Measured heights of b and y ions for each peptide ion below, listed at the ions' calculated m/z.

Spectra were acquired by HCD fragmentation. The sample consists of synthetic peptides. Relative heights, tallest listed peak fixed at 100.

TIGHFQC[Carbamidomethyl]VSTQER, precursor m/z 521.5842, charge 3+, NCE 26
175.119 5 y1
215.139 10 b2
267.138 4 y4^2
304.162 3 y2
310.654 5 y5^2
342.677 4 b6^2
422.692 18 b7^2
432.220 8 y3
440.203 3 y7^2
472.226 4 b8^2
515.742 3 b9^2
533.268 22 y4
556.288 3 b5
620.300 100 y5
646.296 3 y10^2
674.807 67 y11^2
684.346 11 b6
719.368 15 y6
731.349 8 y12^2
844.377 21 b7
879.399 7 y7
943.445 3 b8
1007.457 5 y8
1154.526 5 y9

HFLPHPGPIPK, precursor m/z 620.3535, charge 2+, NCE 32
147.113 8 y1
244.166 73 y2
285.135 100 b2
316.669 4 b5^2
357.250 2 y3
373.221 2 y7^2
393.706 17 b7^2
398.219 39 b3
421.748 5 y8^2
442.232 3 b8^2
454.302 5 y4
478.290 2 y9^2
495.271 3 b4
498.774 29 b9^2
511.324 9 y5
547.301 2 b10^2
551.824 4 y10^2
608.377 90 y6
632.330 36 b5
745.436 12 y7
786.405 5 b7
842.488 73 y8
883.457 2 b8
955.572 52 y9
996.541 32 b9
1102.641 36 y10

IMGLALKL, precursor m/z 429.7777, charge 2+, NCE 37
132.102 6 y1
245.132 15 b2
260.197 100 y2
302.153 69 b3
373.281 20 y3
444.318 12 y4
486.274 5 b5
557.402 3 y5
614.424 18 y6
745.464 11 y7

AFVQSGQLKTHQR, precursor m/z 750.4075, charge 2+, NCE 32
175.119 18 y1
219.113 89 b2
303.178 14 y2
318.181 24 b3
440.236 26 y3
446.240 8 b4
484.275 7 y8^2
527.791 20 y9^2
541.284 39 y4
591.821 29 y10^2
641.355 59 y11^2
669.379 36 y5
714.889 12 y12^2
782.463 21 y6
910.522 11 y7
967.543 51 y8
1054.575 100 y9
1182.634 58 y10
1281.702 12 y11

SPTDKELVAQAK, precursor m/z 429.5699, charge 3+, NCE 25
147.113 6 y1
185.092 23 b2
209.126 3 y4^2
218.150 11 y2
258.661 8 y5^2
286.140 4 b3
315.203 3 y6^2
329.656 4 b6^2
346.208 7 y3
386.198 10 b7^2
401.167 4 b4
417.246 87 y4
435.732 4 b8^2
443.771 14 y8^2
501.285 13 y9^2
516.314 54 y5
529.262 6 b5
551.809 100 y10^2
600.335 31 y11^2
629.398 20 y6
658.304 15 b6
758.441 10 y7
771.388 18 b7
886.536 1 y8

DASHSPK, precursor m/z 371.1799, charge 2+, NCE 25
147.113 17 y1
187.071 44 b2
234.632 11 y4^2
244.166 24 y2
274.103 5 b3
278.148 54 y5^2
313.666 69 y6^2
331.198 40 y3
411.162 10 b4
468.257 24 y4
498.194 20 b5
555.289 100 y5
595.247 7 b6
626.326 7 y6